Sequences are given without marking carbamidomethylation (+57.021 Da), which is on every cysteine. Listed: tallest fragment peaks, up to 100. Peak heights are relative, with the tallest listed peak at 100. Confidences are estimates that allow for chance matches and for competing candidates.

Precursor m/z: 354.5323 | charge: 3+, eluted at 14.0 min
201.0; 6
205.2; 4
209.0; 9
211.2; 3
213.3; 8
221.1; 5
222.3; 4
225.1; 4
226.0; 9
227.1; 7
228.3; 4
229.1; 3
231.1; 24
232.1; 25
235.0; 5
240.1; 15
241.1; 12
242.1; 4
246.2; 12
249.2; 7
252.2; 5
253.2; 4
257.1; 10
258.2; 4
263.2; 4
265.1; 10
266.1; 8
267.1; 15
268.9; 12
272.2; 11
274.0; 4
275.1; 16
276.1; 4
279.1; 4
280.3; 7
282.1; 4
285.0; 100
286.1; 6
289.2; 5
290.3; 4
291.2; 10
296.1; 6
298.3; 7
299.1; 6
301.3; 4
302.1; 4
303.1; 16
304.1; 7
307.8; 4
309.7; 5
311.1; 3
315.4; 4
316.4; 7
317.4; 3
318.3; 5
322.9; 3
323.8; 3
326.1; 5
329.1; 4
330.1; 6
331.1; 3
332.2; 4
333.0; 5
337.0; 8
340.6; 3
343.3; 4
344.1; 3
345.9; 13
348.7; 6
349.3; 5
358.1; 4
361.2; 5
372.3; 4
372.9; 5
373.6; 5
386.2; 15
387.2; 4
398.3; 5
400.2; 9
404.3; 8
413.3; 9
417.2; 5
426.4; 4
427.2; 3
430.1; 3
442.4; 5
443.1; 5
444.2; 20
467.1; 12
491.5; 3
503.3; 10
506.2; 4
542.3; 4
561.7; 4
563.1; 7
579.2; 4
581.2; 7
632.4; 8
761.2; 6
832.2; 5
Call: KTAEEVEKK (prob. 0.98)
Monoisotopic mass: 1060.5764 Da
Cleavages seen: 5 of 8
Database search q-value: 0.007
Source protein: Foldase protein PrsA (prsA, P24327)
Organism: Bacillus subtilis
Observed mass: 1060.575 Da
Fragment annotation: y2-H2O = 257.1 | y2 = 275.1 | y3-H2O = 386.2 | y3 = 404.3 | y8 2+ = 467.1 | y4 = 503.3 | y5 = 632.4

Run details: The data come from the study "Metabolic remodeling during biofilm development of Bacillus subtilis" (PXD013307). Sample: Bacillus subtilis subsp. subtilis NCIB 3610 = ATCC 6051 = DSM 10. Experimental condition: strain: NCIB 3610; material: pellicle biofilm cells; time: 28 h. Protease for the digest: trypsin. How were the ions fragmented? By HCD. Fragment m/z values are accurate only to about 0.5.